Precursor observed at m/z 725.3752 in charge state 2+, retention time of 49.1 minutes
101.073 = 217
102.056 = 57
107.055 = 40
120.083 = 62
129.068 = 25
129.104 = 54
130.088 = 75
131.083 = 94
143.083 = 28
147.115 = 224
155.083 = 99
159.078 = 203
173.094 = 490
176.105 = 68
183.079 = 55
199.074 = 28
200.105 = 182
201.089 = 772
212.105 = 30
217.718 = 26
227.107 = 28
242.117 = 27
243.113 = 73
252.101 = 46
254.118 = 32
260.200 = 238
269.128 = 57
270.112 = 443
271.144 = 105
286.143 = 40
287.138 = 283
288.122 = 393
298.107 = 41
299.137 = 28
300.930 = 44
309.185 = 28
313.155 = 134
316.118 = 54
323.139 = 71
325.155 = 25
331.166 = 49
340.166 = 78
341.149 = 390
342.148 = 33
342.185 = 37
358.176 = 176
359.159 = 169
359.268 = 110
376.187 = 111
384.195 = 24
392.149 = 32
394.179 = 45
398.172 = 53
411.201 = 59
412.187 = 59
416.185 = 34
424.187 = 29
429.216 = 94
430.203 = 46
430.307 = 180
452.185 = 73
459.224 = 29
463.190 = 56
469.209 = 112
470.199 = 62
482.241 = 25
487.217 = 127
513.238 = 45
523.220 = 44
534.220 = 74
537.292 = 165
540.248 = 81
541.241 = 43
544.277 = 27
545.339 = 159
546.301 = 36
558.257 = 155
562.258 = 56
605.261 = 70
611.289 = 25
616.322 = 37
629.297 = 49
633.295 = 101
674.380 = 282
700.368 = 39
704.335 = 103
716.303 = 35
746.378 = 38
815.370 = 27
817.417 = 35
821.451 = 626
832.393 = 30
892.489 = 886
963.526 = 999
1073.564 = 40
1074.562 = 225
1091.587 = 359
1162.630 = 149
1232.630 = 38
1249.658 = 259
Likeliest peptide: AESAQAAFEDAVIK - 0.99
Chemical formula: C63H100N16O23
Theoretical neutral mass: 1448.7147 Da
Mass error: +14.6 ppm
Protein: Trigger factor (tig, A0AB35FYB7)
Protein's organism: Leuconostoc gelidum
Observed mass: 1448.736 Da
Residues the ladder does not order: A1-E2
Peak assignments: y9 = 963.53, y8 = 892.49, b2 = 201.09, y7 = 821.45, a2 = 173.09, b3-18 = 270.11, b3 = 288.12, b4-18 = 341.15, y10 = 1091.59, int SAQ = 287.14, y6 = 674.38, y12 = 1249.66, y2 = 260.20, y10-17 = 1074.56, y1 = 147.12, imm. Q = 101.07, int SA = 159.08, int AQ = 200.11, y4 = 430.31, int SAQA = 358.18, b4 = 359.16, y10-18^2+ = 537.29, y5 = 545.34, b6 = 558.26, y11 = 1162.63, b5 = 487.22, b5-18 = 469.21, y3 = 359.27, int AQA = 271.14, int SA-28 = 131.08, b6-18 = 540.25, y1-17 = 130.09, b5-17 = 470.20, imm. F = 120.08, imm. E = 102.06, int SAQ-18 = 269.13, int AFED = 463.19, b2-18 = 183.08, y1-18 = 129.10, int EDA = 316.12, a4 = 331.17, b7 = 629.30, int EDA-18 = 298.11, int DAV = 286.14, y12-17 = 1232.63, y12-18^2+ = 616.32, y10^2+ = 546.30, int ESAQ = 416.19, int FED = 392.15, a5 = 459.22, int AA = 143.08, b7-18 = 611.29

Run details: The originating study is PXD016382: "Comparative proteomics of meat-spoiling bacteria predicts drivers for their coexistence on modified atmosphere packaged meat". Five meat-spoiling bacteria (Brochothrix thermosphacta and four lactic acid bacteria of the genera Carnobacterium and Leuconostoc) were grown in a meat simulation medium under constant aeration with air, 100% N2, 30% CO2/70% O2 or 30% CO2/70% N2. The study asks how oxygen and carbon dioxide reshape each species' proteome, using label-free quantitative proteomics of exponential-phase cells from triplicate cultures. Sample conditions: material: bacterial cells; medium: meat simulation medium; time: exponential growth phase. The peptides result from digestion with trypsin. Tandem mass spectra were obtained on Q Exactive HF-X by means of HCD fragmentation.